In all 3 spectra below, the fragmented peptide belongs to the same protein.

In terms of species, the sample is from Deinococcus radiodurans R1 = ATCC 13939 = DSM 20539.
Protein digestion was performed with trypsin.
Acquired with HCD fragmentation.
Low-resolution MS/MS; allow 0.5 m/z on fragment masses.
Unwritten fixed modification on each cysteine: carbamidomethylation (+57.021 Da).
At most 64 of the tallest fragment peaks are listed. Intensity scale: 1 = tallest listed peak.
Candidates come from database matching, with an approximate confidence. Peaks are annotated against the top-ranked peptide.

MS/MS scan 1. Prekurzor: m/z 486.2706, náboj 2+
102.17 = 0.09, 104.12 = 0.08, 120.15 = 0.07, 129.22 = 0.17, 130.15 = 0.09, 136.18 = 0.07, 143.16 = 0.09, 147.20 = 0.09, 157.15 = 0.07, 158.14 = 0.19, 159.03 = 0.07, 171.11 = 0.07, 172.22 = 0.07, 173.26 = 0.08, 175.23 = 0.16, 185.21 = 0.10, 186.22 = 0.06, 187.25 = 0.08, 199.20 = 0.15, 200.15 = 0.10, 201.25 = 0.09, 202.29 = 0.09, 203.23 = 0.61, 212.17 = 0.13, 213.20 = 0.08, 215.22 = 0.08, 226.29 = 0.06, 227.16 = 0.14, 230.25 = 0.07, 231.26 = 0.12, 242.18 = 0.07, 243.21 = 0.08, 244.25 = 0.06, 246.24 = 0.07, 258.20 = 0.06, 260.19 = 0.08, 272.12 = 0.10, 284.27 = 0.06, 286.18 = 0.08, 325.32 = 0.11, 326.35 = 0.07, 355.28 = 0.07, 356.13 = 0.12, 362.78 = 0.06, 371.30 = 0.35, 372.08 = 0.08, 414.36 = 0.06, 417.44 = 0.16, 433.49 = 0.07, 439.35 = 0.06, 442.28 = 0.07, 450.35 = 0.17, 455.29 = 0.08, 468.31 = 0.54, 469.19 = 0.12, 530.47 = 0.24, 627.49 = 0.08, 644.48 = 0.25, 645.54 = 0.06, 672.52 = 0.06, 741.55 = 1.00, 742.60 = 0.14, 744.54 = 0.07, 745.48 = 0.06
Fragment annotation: y1 +R at 175.23, y3 +LE at 417.44, y4 +L at 530.47, y5 +N at 644.48, y6 +P at 741.55, y6++ at 371.30, b2 +MV at 231.26, b4 +PN at 442.28, y1-H2O at 157.15, y5-NH3 at 627.49, a2 at 203.23, a4 at 414.36, y5 M+1 at 645.54, y6 M+1 at 742.60
Proposed peptides:
- MVPNLLER (high, 95%)

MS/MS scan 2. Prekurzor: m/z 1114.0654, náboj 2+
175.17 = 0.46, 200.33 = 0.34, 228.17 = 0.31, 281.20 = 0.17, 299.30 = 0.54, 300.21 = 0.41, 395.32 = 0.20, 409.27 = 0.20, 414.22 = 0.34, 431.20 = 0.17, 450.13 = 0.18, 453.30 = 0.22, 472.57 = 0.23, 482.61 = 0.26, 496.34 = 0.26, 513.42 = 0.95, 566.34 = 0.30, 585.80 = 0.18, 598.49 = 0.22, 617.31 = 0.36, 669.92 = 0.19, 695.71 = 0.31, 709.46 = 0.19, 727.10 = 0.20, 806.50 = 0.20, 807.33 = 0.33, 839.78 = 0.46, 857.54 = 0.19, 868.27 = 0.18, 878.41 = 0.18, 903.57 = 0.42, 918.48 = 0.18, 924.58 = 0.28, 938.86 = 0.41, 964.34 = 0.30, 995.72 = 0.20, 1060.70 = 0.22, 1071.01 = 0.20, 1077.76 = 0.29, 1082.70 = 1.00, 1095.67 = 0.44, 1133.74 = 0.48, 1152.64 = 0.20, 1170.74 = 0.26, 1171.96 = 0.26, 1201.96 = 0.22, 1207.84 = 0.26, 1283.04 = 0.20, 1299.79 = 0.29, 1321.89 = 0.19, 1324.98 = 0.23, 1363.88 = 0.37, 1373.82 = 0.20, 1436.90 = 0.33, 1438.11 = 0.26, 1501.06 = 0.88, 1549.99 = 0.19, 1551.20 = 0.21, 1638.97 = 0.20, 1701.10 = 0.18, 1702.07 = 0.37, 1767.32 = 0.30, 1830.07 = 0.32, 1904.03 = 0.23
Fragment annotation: y1 +R at 175.17, y4 +PLQ at 513.42, y8 at 903.57, y10 +MV at 1133.74, y12 +ET at 1363.88, y13 +H at 1501.06, y14++ +I at 807.33, y15 +S at 1701.10, y16 +E at 1830.07, b2 +NL at 228.17, b3 +A at 299.30, b12 at 1324.98, y4-NH3 at 496.34, b3-H2O at 281.20, b7-H2O at 709.46, b10-NH3 at 1077.76, b11-H2O at 1207.84, a2 at 200.33
Proposed peptides:
- NLAVESIHETMVSM(+15.99)GVPLQR (very high, 98%)

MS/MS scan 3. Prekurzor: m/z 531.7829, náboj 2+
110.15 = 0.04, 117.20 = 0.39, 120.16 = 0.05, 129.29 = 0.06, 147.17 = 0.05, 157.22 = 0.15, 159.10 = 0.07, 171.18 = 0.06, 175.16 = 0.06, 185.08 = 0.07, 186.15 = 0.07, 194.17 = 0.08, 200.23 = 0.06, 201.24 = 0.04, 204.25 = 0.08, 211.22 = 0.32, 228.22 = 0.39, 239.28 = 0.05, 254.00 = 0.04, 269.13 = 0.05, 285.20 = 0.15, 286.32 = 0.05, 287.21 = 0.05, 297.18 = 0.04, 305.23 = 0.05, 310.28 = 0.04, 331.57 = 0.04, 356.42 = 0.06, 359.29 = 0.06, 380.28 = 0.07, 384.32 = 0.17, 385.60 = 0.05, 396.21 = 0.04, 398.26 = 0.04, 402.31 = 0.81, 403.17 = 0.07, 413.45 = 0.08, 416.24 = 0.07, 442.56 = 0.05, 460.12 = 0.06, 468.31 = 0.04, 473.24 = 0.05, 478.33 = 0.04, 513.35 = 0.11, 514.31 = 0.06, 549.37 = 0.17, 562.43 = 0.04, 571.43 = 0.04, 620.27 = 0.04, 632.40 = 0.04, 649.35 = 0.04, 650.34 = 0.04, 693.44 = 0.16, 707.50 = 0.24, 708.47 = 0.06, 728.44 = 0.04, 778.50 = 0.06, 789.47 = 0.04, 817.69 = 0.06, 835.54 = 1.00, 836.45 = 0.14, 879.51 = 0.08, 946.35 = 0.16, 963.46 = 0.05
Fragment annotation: y1 +K at 147.17, y2 +G at 204.25, y3 +T at 305.23, y4 +P at 402.31, y5 +F at 549.37, y7 +GT at 707.50, y8 +A at 778.50, y9 +G at 835.54, b2 +VQ at 228.22, b3 +G at 285.20, b4 +A at 356.42, b5 +G at 413.45, y4-H2O at 384.32, y6-H2O at 632.40, b2-NH3 at 211.22, b5-NH3 at 396.21, a2 at 200.23, immonium F at 120.16, y4 M+1 at 403.17, y7 M+1 at 708.47, y9 M+1 at 836.45
Proposed peptides:
- VQGAGTFPTGK (very high, 99%)

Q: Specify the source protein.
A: Histidine utilization repressor HutC, putative (DR_0265, Q9RXP4).

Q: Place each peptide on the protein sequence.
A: VQGAGTFPTGK (83-93), MVPNLLER (167-174), NLAVESIHETMVSMGVPLQR (175-194).

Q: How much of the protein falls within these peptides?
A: Of the 254 residues in the protein, the peptides cover 39, or 15%.